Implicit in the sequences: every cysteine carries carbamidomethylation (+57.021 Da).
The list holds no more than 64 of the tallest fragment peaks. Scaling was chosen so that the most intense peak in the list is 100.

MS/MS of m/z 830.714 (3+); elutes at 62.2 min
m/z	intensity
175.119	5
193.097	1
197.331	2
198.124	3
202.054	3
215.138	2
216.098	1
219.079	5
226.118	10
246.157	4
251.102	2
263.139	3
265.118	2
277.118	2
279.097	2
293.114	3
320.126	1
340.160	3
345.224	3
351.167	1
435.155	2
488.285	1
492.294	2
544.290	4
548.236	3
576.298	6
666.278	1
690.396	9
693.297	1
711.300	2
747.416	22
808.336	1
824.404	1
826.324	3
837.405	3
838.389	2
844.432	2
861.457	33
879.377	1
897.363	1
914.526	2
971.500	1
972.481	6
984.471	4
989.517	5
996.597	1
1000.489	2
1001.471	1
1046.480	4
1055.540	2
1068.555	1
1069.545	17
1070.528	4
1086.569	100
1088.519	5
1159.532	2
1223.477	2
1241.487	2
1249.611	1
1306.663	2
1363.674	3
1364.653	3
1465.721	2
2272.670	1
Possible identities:
  AM[Oxidation]TDLYDAETGGYPQNGPTFVAR	near certain, 99%
Modifications: oxidation on M2
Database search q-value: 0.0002
Source protein: Glutaminase GtaA (SMACR_06286, A0A8S8ZZ04)
Organism: Sordaria macrospora
Precursor neutral mass: 2489.120 Da
Fragment matches: y1 = 175.119; internal-PQ-CO = 198.124; internal-TGG = 216.098; b2 = 219.079; internal-PQ = 226.118; y2 = 246.157; internal-YD-CO = 251.102; internal-YD = 279.097; b3 = 320.126; internal-PQN = 340.160; y3 = 345.224; b4 = 435.155; y4 = 492.294; b5 = 548.236; y6 = 690.396; b6-H2O = 693.297; b6 = 711.300; y7 = 747.416; y16-NH3 2+ = 824.404; b7 = 826.324; y8-NH3 = 844.432; y8 = 861.457; b8 = 897.363; y9-H2O = 971.500; y9-NH3 = 972.481; y9 = 989.517; y10-H2O = 1068.555; y10-NH3 = 1069.545; y10 = 1086.569; b12-H2O = 1223.477; b12 = 1241.487; y12 = 1306.663; y13 = 1363.674

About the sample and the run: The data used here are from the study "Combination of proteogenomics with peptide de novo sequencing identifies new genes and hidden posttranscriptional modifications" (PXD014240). Material from Sordaria macrospora was analysed. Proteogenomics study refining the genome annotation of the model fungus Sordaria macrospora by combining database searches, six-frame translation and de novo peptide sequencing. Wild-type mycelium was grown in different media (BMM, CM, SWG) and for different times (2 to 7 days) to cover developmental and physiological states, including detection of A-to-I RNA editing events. Sample details: strain: R19027 (wild type); genotype: wild type; genome: PRJNA391581; material: mycelium; time: 7 days; medium: BMM liquid medium; method: trypsin digestion, pH 8. Proteins were proteolysed with trypsin.